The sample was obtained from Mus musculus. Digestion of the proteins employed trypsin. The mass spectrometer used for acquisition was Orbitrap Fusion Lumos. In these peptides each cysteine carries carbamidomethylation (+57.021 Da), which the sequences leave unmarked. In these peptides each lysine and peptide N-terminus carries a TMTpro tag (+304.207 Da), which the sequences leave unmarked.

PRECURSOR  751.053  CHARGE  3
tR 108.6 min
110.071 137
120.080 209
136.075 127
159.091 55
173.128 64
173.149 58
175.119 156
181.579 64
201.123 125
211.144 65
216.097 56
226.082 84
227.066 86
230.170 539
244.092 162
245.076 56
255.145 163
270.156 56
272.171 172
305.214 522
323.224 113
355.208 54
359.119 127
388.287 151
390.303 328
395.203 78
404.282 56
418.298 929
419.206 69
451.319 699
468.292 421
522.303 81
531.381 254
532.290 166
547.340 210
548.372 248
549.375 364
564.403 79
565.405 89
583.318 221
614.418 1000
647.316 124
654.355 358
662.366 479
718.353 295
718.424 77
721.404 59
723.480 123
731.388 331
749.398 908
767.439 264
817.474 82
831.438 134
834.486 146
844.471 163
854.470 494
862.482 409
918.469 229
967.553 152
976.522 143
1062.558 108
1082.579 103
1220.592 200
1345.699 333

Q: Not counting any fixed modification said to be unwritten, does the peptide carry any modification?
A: Modified: yes (oxidation on M15).

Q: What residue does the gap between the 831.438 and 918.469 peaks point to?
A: The peaks are 87.031 apart, matching serine (S) with residue mass 87.032.

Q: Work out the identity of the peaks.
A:
mz,ion
175.119,y1
272.171,y2
419.206,y3
532.290,y4
647.316,y5
718.353,y6
831.438,y7
918.469,y8
418.298,b1
547.340,b2
662.366,b3
749.398,b4
862.482,b5
976.522,b6
1220.592,b8
255.145,y2-NH3
355.208,y3-CH4SO
468.292,y4-CH4SO
583.318,y5-CH4SO
654.355,y6-CH4SO
767.439,y7-CH4SO
854.470,y8-CH4SO
967.553,y9-CH4SO
1082.579,y10-CH4SO
731.388,b4-H2O
844.471,b5-H2O
390.303,a1
721.404,a4
834.486,a5
359.119,internal NED
305.214,intact tag

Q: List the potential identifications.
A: IEDSINEDLSLADLM[+15.9949]PR
How sure: firm, 99%

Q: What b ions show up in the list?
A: b1, b2, b3, b4, b5, b6 and b8.